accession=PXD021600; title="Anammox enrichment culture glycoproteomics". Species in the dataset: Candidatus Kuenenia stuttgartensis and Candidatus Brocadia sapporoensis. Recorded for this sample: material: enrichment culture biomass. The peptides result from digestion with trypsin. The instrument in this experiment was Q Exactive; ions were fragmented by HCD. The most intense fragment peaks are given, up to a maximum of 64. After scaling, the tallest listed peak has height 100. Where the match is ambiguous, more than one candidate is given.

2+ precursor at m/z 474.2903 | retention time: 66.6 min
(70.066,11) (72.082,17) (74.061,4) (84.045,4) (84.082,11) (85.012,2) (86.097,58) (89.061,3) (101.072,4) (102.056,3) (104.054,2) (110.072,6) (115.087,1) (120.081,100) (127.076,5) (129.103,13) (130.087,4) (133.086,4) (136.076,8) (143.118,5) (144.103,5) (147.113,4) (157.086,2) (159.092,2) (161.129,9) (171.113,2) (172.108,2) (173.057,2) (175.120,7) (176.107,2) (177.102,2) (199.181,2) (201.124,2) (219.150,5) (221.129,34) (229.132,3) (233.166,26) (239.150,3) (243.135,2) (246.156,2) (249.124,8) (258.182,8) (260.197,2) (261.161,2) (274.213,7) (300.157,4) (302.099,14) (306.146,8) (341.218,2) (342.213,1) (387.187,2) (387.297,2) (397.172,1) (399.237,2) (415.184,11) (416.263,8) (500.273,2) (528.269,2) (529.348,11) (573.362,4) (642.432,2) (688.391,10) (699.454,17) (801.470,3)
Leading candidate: TFGIIGLGR[Methyl]
Confidence in the match: 0.80
Alternative assignments: anything else (prob. 0.20)
Assigned peaks: 246.156 = y2 | 416.263 = y4 | 529.348 = y5 | 642.432 = y6 | 699.454 = y7 | 249.124 = b2 | 306.146 = b3 | 172.108 = y1-NH3 | 229.132 = y2-NH3 | 342.213 = y3-NH3 | 399.237 = y4-NH3 | 74.061 = a1 | 221.129 = a2 | 143.118 = internal-GI-CO | 171.113 = internal-GI | 341.218 = internal-GIIG | 86.097 = Imm-L/I | 120.081 = Imm-F